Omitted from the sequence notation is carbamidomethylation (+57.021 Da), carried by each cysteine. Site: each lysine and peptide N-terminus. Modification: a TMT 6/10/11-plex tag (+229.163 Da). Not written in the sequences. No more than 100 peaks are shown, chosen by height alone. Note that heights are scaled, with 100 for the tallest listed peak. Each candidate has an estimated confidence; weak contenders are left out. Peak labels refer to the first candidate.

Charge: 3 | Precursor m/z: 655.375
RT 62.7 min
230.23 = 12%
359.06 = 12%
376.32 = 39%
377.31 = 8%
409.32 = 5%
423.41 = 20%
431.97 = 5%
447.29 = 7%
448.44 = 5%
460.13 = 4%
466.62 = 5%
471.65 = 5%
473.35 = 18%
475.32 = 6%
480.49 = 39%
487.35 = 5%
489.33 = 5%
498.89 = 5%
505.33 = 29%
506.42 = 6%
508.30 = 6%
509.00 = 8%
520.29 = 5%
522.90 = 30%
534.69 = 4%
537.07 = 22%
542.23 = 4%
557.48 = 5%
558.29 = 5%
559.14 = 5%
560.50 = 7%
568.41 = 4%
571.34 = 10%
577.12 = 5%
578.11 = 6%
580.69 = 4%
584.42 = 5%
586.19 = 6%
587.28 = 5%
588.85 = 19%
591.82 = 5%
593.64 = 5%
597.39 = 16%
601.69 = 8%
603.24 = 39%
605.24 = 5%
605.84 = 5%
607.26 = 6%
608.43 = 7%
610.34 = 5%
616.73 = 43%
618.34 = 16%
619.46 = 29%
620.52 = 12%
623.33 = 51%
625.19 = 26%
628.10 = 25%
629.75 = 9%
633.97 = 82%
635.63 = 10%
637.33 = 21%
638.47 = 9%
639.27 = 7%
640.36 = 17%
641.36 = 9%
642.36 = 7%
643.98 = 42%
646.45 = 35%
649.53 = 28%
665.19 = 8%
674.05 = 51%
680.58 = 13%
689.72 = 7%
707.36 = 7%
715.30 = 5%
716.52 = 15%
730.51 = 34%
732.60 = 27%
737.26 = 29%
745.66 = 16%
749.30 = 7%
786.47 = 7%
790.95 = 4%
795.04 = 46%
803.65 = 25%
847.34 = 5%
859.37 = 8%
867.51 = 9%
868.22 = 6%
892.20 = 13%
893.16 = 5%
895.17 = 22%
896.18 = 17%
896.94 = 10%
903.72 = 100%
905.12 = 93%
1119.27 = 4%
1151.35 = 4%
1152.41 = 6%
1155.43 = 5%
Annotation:
m/z 376.32: y1 +K
m/z 505.33: y2 +E
m/z 618.34: y3 +L
m/z 732.60: y4 +N
m/z 560.50: y7++ +NLC
m/z 625.19: y8++ +E
m/z 803.65: y9++ +K
m/z 716.52: b2 +EK
m/z 423.41: b3++ +E
m/z 480.49: b4++ +N
m/z 537.07: b5++ +L
m/z 616.73: b6++ +C
m/z 674.05: b7++ +N
m/z 730.51: b8++ +L
m/z 795.04: b9++ +E
m/z 487.35: y2-H2O
m/z 359.06: b2++ or b1
m/z 649.53: precursor-H2O+++
m/z 377.31: y1 13C
m/z 506.42: y2 13C
Hits:
- EKENLCNLEK (high)
Formula: C76[13C]12H149N18[15N]3O26S
Theoretical neutral mass: 1963.1017 Da
Protein match: Pleckstrin homology-like domain family B member 2 (PHLDB2, Q86SQ0)
Organism: Homo sapiens
Precursor neutral mass: 1963.103 Da

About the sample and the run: Organism of origin: Homo sapiens. The sample: run type: fraction series; material: hiPSC-derived pancreatic endocrine cells and adult pancreatic islets (mixed in TMT pool); extract: basic pH reversed-phase peptide fraction. Enzyme used for proteolysis: trypsin. The spectra come from Orbitrap Fusion, and fragmentation was by CID. MS2 resolution: low (0.5 m/z tolerance).